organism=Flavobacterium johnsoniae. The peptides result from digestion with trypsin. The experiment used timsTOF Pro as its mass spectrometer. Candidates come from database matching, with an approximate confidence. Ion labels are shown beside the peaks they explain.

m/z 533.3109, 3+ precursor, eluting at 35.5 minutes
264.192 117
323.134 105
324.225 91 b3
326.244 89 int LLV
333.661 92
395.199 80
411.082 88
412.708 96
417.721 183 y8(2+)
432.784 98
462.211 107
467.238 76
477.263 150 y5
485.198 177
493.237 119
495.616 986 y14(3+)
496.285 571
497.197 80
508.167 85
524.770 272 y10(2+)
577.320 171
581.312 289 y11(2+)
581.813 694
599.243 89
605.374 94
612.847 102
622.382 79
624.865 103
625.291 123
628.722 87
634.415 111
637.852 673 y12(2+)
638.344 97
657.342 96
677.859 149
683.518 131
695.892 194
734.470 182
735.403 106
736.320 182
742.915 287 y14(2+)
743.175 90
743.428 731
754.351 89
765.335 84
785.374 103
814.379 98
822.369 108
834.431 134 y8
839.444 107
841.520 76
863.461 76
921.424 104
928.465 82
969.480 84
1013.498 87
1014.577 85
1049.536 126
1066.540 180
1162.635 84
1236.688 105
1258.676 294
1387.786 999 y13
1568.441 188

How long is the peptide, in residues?
Length: 15 residues.

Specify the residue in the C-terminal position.
Lysine, written K.

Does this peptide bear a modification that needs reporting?
No, nothing to report.

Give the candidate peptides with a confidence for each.
IPILLVDNDKGSVSK (confident, 99%)